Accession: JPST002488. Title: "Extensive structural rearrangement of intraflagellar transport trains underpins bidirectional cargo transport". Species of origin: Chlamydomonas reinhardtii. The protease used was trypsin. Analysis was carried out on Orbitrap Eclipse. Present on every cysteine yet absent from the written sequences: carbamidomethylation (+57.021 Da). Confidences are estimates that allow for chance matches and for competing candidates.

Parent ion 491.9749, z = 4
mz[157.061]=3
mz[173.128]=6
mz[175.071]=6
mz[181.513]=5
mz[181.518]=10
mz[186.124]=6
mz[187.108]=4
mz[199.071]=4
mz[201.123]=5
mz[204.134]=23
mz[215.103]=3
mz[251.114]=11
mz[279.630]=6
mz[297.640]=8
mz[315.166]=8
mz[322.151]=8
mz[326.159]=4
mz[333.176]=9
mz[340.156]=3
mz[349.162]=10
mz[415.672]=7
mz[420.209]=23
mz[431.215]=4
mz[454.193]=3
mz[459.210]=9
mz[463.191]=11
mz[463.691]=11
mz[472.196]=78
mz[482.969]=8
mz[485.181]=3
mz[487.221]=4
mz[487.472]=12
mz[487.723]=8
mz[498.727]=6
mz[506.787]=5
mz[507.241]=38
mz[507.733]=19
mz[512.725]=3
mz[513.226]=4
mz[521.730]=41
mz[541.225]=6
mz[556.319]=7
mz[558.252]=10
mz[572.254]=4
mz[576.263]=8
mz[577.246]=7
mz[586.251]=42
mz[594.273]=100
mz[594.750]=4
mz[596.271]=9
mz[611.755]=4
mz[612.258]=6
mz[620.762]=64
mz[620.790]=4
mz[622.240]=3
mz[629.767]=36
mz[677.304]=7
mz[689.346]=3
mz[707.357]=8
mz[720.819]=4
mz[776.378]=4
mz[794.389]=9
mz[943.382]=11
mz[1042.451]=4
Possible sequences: {"[Acetyl]-AHAHHTMDVESLSSSEGK": "almost certain, 99%"}
Modifications: acetylation on the N-terminus
Chemical formula: C80H125N25O31S
Precursor mass error: +0.6 ppm
Matched intensity: 83%
Backbone bonds with an ion: 14 of 17
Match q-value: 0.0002
Protein: GPR1/FUN34/yaaH family protein (CHLRE_17g702950v5, A0A2K3CP19)
Protein positions: 2-19
Organism: Chlamydomonas reinhardtii
Order not shown by the fragments: A1-H2, M7-D8, G17-K18
Labelled peaks:
y6	594.273
b8^2	472.196
b11-H2O^2	620.762
b10^2	586.251
b9^2	521.730
y5	507.241
b11^2	629.767
y2	204.134
y4	420.209
p-H2O^4	487.472
b8-H2O^2 M+1	463.691
b8	943.382
b2	251.114
b8-H2O^2	463.191
b6^2	349.162
y3	333.176
b5	596.271
y8	794.389
b4	459.210
y6^2	297.640
p-NH3^4	487.723
b3	322.151
y7	707.357
y6-H2O	576.263
y3-H2O	315.166
y6-NH3	577.246
b12-H2O^2	677.304
internal SL-CO	173.128
y2-H2O	186.124
internal SS	175.071
internal SL	201.123
b9	1042.451
a4	431.215
y2-NH3	187.108
b13-H2O^2	720.819
y8-H2O	776.378
y7-H2O	689.346
b9-H2O^2	512.725
internal HTMD	485.181
internal SS-H2O	157.061
internal DV	215.103
b6-H2O^2	340.156